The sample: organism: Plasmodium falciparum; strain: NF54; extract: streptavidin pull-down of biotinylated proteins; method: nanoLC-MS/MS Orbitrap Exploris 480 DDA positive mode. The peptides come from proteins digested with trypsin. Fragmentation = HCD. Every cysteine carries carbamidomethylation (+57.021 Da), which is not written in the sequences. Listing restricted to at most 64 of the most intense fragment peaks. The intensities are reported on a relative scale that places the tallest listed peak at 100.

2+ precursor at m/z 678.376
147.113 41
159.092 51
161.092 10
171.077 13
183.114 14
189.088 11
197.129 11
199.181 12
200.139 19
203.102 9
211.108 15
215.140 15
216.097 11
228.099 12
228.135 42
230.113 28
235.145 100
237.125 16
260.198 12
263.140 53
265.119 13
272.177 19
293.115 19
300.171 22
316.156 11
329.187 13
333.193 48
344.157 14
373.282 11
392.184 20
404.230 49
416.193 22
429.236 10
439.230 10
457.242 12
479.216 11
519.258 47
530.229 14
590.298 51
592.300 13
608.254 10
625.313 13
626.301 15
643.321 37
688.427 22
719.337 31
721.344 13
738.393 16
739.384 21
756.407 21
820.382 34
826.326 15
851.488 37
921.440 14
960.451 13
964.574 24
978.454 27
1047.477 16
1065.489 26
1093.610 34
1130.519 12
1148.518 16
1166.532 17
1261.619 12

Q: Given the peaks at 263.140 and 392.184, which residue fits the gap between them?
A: Subtraction gives 129.044, which matches the residue mass of glutamate (E) (129.043).

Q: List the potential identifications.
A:
1. VYELYSDIILK (very high)

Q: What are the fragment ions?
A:
147.113 → y1+
235.145 → a2+
260.198 → y2+
263.140 → b2+
373.282 → y3+
392.184 → b3+
429.236 → int SDII
479.216 → int LYSD
688.427 → y6+
851.488 → y7+
964.574 → y8+
1093.610 → y9+
Likely co-fragmented peptide: INTQWLLTSGTTEANAWK/3 at m/z 678.68, with b2+ 228.135, y2+ 333.193, y3+ 404.230, b4+ 457.242, b5+ 643.321, b6+ 756.407